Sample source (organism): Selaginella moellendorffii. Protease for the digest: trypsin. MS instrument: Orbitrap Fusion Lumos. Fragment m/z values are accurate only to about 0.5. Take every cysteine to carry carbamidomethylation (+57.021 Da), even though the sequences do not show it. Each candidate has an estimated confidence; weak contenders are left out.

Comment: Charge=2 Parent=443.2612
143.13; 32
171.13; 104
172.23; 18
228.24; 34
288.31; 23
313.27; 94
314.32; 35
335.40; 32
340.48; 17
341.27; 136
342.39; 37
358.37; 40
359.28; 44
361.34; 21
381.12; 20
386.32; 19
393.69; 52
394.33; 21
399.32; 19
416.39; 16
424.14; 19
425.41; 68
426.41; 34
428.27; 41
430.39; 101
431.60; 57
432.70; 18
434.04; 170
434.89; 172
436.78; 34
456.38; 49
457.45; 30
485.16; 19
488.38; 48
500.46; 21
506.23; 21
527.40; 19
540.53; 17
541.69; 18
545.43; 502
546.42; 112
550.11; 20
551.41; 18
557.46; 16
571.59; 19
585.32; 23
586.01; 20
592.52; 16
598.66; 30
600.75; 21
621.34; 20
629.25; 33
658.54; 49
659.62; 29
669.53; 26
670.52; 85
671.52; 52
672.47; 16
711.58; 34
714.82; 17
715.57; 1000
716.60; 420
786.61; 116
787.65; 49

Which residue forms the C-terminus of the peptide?
Arginine [R].

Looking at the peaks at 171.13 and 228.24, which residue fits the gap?
The two peaks differ by 57.11; this matches glycine (G), residue mass 57.02.

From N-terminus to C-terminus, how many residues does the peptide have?
Peptide length = 9 residues.

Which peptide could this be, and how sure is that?
VAGIDAAIR (confident)

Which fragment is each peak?
715.57  y7
545.43  y5
716.60  y7 13C
341.27  b4 or y3-H2O
786.61  y8
546.42  y5 13C
171.13  b2
430.39  y4
313.27  a4
787.65  y8 13C
456.38  b5
658.54  y6
359.28  y3
358.37  y7²⁺
228.24  b3
711.58  b8
143.13  a2
288.31  y2